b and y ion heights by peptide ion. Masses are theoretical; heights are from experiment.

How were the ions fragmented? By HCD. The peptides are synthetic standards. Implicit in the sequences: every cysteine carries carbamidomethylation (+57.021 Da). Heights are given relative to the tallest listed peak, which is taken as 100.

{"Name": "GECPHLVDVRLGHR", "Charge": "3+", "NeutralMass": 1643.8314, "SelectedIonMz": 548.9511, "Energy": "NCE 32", "x": [175.119, 187.071, 319.696, 347.102, 369.230, 426.744, 476.278, 482.283, 532.820, 581.214, 601.349, 649.876, 694.298, 729.891, 735.867, 793.366, 908.393], "int": [12, 5, 1, 5, 100, 1, 16, 3, 11, 3, 12, 49, 3, 10, 1, 2, 9], "annotation": ["y1", "b2", "y5²⁺", "b3", "y6²⁺", "y7²⁺", "y8²⁺", "y4", "y9²⁺", "b5", "y10²⁺", "y11²⁺", "b6", "y12²⁺", "b13²⁺", "b7", "b8"]}

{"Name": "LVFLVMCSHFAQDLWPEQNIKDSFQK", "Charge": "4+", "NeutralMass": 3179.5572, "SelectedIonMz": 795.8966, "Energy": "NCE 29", "x": [147.113, 213.160, 275.171, 360.228, 422.240, 473.312, 490.264, 509.272, 554.293, 572.381, 624.299, 667.341, 752.394, 760.381, 773.378, 816.923, 826.722, 865.478, 870.402, 874.436, 903.425, 941.119, 950.484, 979.521, 990.142, 1047.518, 1087.543, 1107.579, 1236.622, 1239.579, 1333.675], "int": [14, 72, 5, 44, 2, 11, 2, 11, 8, 5, 6, 100, 14, 21, 5, 7, 5, 5, 30, 4, 39, 14, 6, 14, 28, 7, 5, 6, 6, 4, 41], "annotation": ["y1", "b2", "y2", "b3", "y3", "b4", "y8²⁺", "y4", "y9²⁺", "b5", "y5", "y11²⁺", "y6", "y12²⁺", "y19³⁺", "y13²⁺", "y20³⁺", "y7", "y21³⁺", "y14²⁺", "y22³⁺", "y23³⁺", "b8", "y8", "y24³⁺", "y17²⁺", "b9", "y9", "y10", "y20²⁺", "y11"]}

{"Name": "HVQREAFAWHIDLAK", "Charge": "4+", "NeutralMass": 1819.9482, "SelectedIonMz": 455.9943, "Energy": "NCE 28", "x": [147.113, 218.150, 237.135, 331.234, 348.706, 361.191, 421.544, 434.725, 441.745, 446.261, 470.243, 477.264, 497.581, 528.948, 535.276, 558.955, 559.345, 561.970, 563.283, 631.812, 696.404, 745.868, 939.480, 1125.559], "int": [55, 18, 8, 11, 11, 5, 20, 8, 5, 20, 20, 5, 100, 9, 22, 15, 29, 15, 11, 14, 9, 7, 6, 4], "annotation": ["y1", "y2", "b2", "y3", "y6²⁺", "b6²⁺", "b10³⁺", "b7²⁺", "y7²⁺", "y4", "b8²⁺", "y8²⁺", "b12³⁺", "y13³⁺", "b13³⁺", "b14³⁺", "y5", "y14³⁺", "b9²⁺", "b10²⁺", "y6", "b12²⁺", "b8", "b9"]}

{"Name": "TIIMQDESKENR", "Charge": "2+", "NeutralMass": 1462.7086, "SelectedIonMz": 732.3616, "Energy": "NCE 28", "x": [175.119, 215.139, 289.162, 328.223, 418.204, 459.264, 503.233, 546.299, 568.754, 625.296, 633.331, 681.838, 702.349, 762.374, 877.401, 1005.460, 1136.500, 1175.561, 1249.584], "int": [4, 61, 17, 37, 8, 6, 10, 4, 44, 100, 13, 6, 3, 20, 32, 42, 59, 5, 33], "annotation": ["y1", "b2", "y2", "b3", "y3", "b4", "y8²⁺", "y4", "y9²⁺", "y10²⁺", "y5", "y11²⁺", "b6", "y6", "y7", "y8", "y9", "b10", "y10"]}

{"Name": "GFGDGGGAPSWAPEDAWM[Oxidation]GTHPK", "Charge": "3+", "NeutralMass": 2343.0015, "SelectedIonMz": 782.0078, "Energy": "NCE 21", "x": [147.113, 205.097, 244.166, 262.119, 377.146, 434.167, 491.188, 539.294, 548.210, 619.247, 642.788, 678.306, 686.329, 771.346, 814.862, 863.388, 872.408, 898.907, 927.417, 955.928, 984.439, 989.411, 1041.952, 1050.929, 1060.448, 1070.463, 1284.568], "int": [2, 14, 4, 5, 12, 4, 4, 1, 2, 16, 14, 5, 1, 4, 1, 100, 2, 11, 17, 16, 34, 2, 10, 1, 4, 24, 6], "annotation": ["y1", "b2", "y2", "b3", "b4", "b5", "b6", "y5", "b7", "b8", "y11²⁺", "y12²⁺", "y6", "y13²⁺", "y14²⁺", "y15²⁺", "y7", "y16²⁺", "y17²⁺", "y18²⁺", "y19²⁺", "b11", "y20²⁺", "b21²⁺", "b12", "y21²⁺", "y11"]}